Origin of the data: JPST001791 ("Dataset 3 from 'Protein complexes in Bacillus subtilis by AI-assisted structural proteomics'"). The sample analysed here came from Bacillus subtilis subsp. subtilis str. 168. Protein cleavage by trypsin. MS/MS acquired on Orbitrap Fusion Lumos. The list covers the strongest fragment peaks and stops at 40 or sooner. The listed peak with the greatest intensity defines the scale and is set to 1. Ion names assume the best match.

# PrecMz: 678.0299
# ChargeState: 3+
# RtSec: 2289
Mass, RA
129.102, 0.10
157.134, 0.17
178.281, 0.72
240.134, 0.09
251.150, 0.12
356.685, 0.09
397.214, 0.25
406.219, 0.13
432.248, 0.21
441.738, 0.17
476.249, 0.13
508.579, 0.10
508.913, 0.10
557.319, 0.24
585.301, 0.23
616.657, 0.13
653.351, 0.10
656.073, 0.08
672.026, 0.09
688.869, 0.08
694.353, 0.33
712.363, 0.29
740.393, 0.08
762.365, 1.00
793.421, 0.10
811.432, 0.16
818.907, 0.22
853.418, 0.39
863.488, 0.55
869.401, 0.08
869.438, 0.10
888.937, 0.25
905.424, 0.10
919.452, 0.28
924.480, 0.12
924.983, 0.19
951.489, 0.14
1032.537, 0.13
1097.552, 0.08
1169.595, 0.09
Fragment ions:
653.351 y(5)
863.488 y(7) +PI
432.248 y(7)^2+
557.319 y(9)^2+ +IH
924.480 y(15)^2+
616.657 y(15)^3+
919.452 b(8)
1032.537 b(9) +I
1169.595 b(10) +H
585.301 b(10)^2+
129.102 y(1)-H2O
157.134 a(2)
672.026 parent-H2O^3+
924.983 y(15)^2+ isotope
Putative peptide: ALNTEKFDIHPIYITEK - probable
Modifications: none | Formula: C94H146N22O28 | Calculated monoisotopic mass: 2031.0677 Da | Matched intensity: 33% | Observed mass: 2031.068 Da | Order not fixed by the main ion series: A1-L2, N3-D8, P11-I12, Y13-K17